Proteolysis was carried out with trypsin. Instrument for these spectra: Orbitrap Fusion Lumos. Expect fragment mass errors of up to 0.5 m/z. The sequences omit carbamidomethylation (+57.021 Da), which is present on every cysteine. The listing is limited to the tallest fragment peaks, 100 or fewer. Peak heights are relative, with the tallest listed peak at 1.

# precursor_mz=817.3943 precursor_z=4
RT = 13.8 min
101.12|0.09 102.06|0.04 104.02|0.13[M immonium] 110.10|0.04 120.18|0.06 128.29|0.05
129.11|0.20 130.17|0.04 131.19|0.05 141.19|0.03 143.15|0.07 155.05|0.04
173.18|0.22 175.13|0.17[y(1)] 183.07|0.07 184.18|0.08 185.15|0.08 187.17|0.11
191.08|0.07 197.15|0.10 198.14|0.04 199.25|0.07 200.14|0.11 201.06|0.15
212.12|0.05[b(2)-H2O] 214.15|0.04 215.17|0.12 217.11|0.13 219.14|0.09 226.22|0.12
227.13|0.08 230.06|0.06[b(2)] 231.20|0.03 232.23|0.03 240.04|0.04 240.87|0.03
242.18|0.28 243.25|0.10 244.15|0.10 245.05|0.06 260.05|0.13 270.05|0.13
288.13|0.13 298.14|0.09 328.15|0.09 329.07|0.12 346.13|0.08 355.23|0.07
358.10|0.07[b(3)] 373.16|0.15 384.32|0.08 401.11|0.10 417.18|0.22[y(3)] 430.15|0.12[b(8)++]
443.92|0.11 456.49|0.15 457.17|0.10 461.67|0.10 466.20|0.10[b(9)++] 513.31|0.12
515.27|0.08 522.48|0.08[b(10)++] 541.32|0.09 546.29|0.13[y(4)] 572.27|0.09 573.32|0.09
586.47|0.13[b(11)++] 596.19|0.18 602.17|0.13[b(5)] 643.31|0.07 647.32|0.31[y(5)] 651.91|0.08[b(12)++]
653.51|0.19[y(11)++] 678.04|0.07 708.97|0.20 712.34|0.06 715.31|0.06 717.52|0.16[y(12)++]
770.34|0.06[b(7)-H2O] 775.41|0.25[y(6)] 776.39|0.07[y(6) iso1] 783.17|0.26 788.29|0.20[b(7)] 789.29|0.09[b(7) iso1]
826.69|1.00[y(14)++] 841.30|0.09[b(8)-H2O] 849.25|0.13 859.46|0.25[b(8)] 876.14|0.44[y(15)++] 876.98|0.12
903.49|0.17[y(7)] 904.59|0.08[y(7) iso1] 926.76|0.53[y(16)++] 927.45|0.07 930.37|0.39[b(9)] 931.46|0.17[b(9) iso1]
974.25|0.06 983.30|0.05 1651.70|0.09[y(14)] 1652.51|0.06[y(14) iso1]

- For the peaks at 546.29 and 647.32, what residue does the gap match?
  Delta = 101.03; match: threonine (T) (residue mass 101.05).

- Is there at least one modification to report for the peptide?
  No, none to report.

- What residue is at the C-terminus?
  Arginine, written R.

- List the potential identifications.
  * TKQDEADAALQMITVSMQDASEQKTELER - near certain

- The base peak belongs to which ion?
  m/z 826.69 is due to y(14)++, that is, the last 14 residues (SMQDASEQKTELER), charge 2+.

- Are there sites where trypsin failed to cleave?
  The number of missed sites is 2: after K2 and K24.